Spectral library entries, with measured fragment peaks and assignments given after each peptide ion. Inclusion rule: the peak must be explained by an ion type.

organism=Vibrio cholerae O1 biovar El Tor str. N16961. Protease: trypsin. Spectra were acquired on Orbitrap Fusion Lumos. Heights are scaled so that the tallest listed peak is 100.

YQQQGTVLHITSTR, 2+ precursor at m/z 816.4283
101.071 10 imm. Q
110.071 13 imm. H
136.076 66 imm. Y
175.119 28 y1
257.125 15 int. QQ
275.103 21 b2-NH3
292.129 61 b2
363.203 10 y3
420.189 14 b3
464.246 47 y4
577.333 37 y5
598.323 9 y11-NH3(2+)
661.863 19 y12-H2O(2+)
662.360 39 y12-NH3(2+)
714.383 66 y6
725.879 8 y13-H2O(2+)
726.384 15 y13-NH3(2+)
729.369 8 b13(2+)
827.473 58 y7
926.550 32 y8
1027.580 25 y9
1066.596 8 y10-H2O
1084.613 100 y10
1168.611 10 b10
1195.646 10 y11-NH3
1212.676 61 y11
1322.714 8 y12-H2O
1323.688 20 y12-NH3
1340.745 47 y12
Confidence: 99%

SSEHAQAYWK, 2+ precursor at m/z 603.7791
102.054 17 imm. E
110.072 66 imm. H
129.102 100 y1-H2O
130.087 44 y1-NH3
136.076 40 imm. Y
147.113 77 y1
159.092 94 imm. W
209.102 19 int. HA
267.108 20 int. EH
286.102 15 b3-H2O
316.165 15 y2-NH3
333.192 69 y2
413.177 21 a4
441.174 31 b4
452.228 88 y7(2+)
496.251 23 y3
507.739 14 y8-H2O(2+)
512.212 28 b5
516.745 18 y8(2+)
560.262 23 y9(2+)
567.291 16 y4
640.273 35 b6
695.355 33 y5
711.306 74 b7
766.387 89 y6
846.371 18 a8
874.366 88 b8
903.445 36 y7
1032.473 20 y8
1060.439 13 b9
Confidence: 99%

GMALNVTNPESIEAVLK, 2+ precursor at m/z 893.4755
129.103 12 y1-H2O
147.113 18 y1
161.075 24 a2
186.124 13 int. NV-CO
189.070 49 b2
214.119 13 int. NV
228.135 22 int. LN
260.107 84 b3
260.197 24 y2
299.172 18 int. ALN
359.265 10 y3
430.304 23 y4
470.204 20 b5-NH3
556.260 14 int. PESIE
559.348 24 y5
569.277 16 b6-NH3
586.303 13 b6
627.299 27 int. PESIEA
759.465 18 y7
985.559 100 y9
1099.601 29 y10
1200.648 68 y11
1299.718 17 y12
1413.766 22 y13
Confidence: 99%

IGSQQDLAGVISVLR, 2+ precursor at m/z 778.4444
101.071 12 imm. Q
171.113 14 b2
175.119 16 y1
198.088 5 int. SQ-H2O
201.123 6 int. IS
216.098 16 int. SQ
255.109 5 int. GSQ-H2O
257.124 6 int. QQ
273.119 6 int. GSQ
288.204 11 y2
368.194 9 b4-H2O
386.204 7 b4
401.179 5 int. GSQQ
474.304 26 y4
514.263 5 b5
587.388 33 y5
611.278 6 b6-H2O
629.289 9 b6
640.871 8 y12-H2O(2+)
686.458 10 y6
743.478 91 y7
814.516 100 y8
927.600 55 y9
1042.627 77 y10
1153.661 14 y11-NH3
1170.687 57 y11
1442.799 9 y14
Confidence: 99%